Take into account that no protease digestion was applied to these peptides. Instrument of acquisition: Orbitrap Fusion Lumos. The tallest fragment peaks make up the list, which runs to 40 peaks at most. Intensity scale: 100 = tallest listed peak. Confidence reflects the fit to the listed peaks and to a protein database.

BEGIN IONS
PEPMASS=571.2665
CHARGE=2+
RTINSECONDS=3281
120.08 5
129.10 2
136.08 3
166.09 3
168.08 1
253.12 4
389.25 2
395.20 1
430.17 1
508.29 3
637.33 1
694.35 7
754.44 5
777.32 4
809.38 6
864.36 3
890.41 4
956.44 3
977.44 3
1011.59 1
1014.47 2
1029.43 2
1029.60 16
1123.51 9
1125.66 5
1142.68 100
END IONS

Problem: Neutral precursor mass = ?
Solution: 1140.518 Da, calculated as (m/z − 1.00728) × 2.

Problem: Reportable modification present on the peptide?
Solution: Modifications to report: none.

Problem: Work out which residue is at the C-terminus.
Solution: Tyrosine [Y].

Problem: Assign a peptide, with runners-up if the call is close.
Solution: QGFDGELRGY - 99%

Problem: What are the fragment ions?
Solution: 120.08 is imm. F | 136.08 is imm. Y | 168.08 is b2-H2O | 395.20 is y3 | 430.17 is b4-H2O | 508.29 is y4 | 637.33 is y5 | 694.35 is y6 | 809.38 is y7 | 956.44 is y8

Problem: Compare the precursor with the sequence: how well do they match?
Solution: Calc. m/z 571.2673, error -1.3 ppm.